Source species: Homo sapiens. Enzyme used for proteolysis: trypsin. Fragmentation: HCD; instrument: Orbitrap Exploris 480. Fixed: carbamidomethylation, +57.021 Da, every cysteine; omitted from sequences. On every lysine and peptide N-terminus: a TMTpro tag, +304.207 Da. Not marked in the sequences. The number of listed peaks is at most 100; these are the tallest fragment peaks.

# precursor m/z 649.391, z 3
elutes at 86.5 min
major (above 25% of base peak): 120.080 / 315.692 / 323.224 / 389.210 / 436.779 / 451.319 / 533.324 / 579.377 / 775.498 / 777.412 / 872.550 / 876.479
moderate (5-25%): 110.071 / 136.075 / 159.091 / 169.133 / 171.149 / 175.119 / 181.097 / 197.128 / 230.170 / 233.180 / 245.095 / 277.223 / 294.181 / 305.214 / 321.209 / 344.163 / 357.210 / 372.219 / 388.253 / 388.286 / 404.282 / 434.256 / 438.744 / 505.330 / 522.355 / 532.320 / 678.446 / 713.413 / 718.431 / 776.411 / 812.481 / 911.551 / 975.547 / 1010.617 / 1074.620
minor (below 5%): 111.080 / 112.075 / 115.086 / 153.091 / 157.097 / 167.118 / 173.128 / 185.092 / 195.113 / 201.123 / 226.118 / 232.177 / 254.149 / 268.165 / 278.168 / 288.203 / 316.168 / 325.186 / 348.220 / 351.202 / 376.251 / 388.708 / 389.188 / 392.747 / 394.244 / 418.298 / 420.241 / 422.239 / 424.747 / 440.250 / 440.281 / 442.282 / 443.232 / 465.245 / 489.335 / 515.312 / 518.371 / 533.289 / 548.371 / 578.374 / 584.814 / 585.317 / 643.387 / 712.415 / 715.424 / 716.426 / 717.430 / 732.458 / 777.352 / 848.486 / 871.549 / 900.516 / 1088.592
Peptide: EVPM(+15.99)VVVPPVGAK (prob. 0.99)
PTMs: oxidation on M4
Molecular formula: C77[13C]14H154N16[15N]4O23S
Theoretical neutral mass: 1945.1568 Da
Share of listed intensity explained: 64%
Bond coverage: 11 of 12
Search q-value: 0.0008
Source protein: Ribosome-binding protein 1 (RRBP1, Q9P2E9)
Residues: 176-188
Taxon: Homo sapiens
Interpreted peaks: y6^2+ (436.779); b2 (533.324); y6 (872.550); b4 (777.412); y3 (579.377); y1 (451.319); y5 (775.498); b5 (876.479); b1 (434.256); y5^2+ (388.253); int(PM(+15.99)) (245.095); int(VP-28) (169.133); intact tag (305.214); b6 (975.547); y4 (678.446); int(VP) (197.128); b5-64 (812.481); y2 (522.355); a2 (505.330); b4-64 (713.413); b6-64 (911.551); b7 (1074.620); int(VPM(+15.99)) (344.163); int(VPP) (294.181); b7-64 (1010.617); int(PVG) (254.149); int(PP) (195.113); int(PPVG) (351.202); a5 (848.486); int(VPM(+15.99)V) (443.232); int(VG) (157.097); b2-18 (515.312); p-18^3+ (643.387); int(PVGA) (325.186); int(PP-28) (167.118); int(PPVGA) (422.239)